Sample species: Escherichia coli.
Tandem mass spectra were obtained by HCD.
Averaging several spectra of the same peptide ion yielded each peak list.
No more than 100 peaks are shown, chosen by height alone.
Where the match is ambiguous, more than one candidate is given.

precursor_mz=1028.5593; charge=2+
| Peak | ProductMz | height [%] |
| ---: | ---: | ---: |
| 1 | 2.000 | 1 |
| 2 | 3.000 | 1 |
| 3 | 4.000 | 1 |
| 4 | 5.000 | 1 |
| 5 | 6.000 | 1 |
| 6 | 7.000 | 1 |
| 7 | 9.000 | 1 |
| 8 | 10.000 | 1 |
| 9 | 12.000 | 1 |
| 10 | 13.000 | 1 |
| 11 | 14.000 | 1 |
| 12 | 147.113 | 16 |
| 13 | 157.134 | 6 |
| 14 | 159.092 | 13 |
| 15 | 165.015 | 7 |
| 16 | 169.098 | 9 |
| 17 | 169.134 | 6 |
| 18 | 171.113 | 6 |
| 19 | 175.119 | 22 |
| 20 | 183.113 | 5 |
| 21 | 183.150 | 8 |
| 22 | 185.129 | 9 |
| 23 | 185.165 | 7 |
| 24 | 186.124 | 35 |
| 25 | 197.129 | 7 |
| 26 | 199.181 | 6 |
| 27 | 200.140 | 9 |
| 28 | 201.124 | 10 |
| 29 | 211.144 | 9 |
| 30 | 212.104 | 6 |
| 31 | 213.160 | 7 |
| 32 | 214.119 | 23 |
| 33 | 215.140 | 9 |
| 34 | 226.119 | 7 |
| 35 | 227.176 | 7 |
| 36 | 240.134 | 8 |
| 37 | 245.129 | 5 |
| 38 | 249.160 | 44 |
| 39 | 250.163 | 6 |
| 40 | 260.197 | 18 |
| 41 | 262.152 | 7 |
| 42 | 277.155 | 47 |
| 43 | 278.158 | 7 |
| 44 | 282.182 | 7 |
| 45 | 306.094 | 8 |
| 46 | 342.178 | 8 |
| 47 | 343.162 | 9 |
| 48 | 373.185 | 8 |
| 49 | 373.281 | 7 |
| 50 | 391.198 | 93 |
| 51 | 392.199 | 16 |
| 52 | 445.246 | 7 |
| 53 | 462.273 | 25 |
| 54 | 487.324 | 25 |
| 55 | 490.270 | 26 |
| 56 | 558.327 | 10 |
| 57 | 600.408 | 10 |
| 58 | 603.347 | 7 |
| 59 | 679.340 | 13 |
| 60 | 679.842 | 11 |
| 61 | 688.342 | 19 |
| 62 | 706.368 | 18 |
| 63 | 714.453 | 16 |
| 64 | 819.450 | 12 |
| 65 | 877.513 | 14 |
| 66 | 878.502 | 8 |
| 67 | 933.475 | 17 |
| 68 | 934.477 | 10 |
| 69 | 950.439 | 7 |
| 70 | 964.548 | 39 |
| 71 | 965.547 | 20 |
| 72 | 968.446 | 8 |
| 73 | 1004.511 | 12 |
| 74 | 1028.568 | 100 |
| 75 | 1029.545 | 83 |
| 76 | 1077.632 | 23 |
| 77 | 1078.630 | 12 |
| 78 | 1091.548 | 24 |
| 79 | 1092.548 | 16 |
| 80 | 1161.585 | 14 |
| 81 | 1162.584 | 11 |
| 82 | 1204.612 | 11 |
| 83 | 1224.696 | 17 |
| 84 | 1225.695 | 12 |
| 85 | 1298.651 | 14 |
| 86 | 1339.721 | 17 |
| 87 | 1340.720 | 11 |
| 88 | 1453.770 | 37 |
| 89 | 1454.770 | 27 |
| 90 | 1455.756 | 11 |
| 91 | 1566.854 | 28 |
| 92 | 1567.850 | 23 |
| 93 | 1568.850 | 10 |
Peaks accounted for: 147.11 (y1 +K), 260.20 (y2 +I), 373.28 (y3 +I), 487.32 (y4 +N), 600.41 (y5 +I), 714.45 (y6 +N), 877.51 (y7 +Y), 964.55 (y8 +S), 1077.63 (y9 +L), 1224.70 (y10 +F), 1339.72 (y11 +D), 1453.77 (y12 +N), 1566.85 (y13 +L), 277.16 (b2 +YL), 391.20 (b3 +N), 490.27 (b4 +V), 603.35 (b5 +L), 373.19 (b3-H2O), 1161.59 (b10-H2O), 249.16 (a2), 462.27 (a4), 1028.57 (prec 2+), 183.11 (int LS-H2O), 185.17 (int VL-CO), 186.12 (int NV-CO), 199.18 (int II-CO), 201.12 (int LS), 213.16 (int VL), 214.12 (int NV), 227.18 (int II), 342.18 (int NIN), 343.16 (int LND), 250.16 (a2 isotope), 278.16 (b2 isotope), 392.20 (b3 isotope), 878.50 (y7 isotope), 965.55 (y8 isotope), 1078.63 (y9 isotope), 1162.58 (b10-H2O isotope), 1225.70 (y10 isotope), 1340.72 (y11 isotope), 1454.77 (y12 isotope), 1455.76 (y12 2nd isotope), 1567.85 (y13 isotope), 1568.85 (y13 2nd isotope)
What it could be:
- YLNVLNDFLSYNINIIK (0.99)
Molecular formula: C97H150N22O27; Bond coverage: 15 of 16; Source protein: Lipopolysaccharide core heptose(II) kinase WaaY (waaY, P27240); Organism: Escherichia coli; Order taken from the database: Y1-L2